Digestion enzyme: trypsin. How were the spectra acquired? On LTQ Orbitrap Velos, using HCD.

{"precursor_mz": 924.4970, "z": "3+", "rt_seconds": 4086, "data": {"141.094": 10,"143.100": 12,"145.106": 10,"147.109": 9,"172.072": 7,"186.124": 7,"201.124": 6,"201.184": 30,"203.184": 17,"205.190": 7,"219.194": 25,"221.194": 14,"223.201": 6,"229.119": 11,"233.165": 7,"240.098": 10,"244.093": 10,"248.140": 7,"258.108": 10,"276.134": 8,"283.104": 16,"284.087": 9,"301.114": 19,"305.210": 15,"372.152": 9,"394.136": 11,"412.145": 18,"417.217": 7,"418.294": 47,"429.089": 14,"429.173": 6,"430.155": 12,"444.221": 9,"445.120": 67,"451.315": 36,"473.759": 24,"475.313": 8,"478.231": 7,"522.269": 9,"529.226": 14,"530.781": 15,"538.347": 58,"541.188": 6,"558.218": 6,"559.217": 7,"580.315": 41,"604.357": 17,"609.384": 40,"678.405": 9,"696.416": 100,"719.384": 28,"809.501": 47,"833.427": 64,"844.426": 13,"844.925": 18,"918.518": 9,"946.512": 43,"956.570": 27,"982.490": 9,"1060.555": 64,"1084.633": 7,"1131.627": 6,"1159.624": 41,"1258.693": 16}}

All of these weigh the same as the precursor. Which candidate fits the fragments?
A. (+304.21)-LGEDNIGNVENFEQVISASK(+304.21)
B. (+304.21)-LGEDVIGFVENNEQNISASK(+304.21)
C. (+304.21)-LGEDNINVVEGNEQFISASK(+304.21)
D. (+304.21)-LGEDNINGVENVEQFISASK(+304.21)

C, that is, (+304.21)-LGEDNINVVEGNEQFISASK(+304.21).

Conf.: confident
What each peak is:
y1: 451.315
y2: 538.347
y3: 609.384
y4: 696.416
y5: 809.501
y6: 956.570
y7: 1084.633
b1: 418.294
b2: 475.313
b3: 604.357
b4: 719.384
b5: 833.427
b6: 946.512
b7: 1060.555
b8: 1159.624
b9: 1258.693
y4-H2O: 678.405
a6: 918.518
a8: 1131.627
internal GN: 172.072
internal IS: 201.124
internal VE: 229.119
internal EQ-H2O: 240.098
internal NE: 244.093
internal QF-CO: 248.140
internal EQ: 258.108
internal QF: 276.134
internal EGN-H2O: 283.104
internal EGN: 301.114
internal NEQ: 372.152
internal GNEQ: 429.173
internal EGNE: 430.155
cleaved tag: 305.210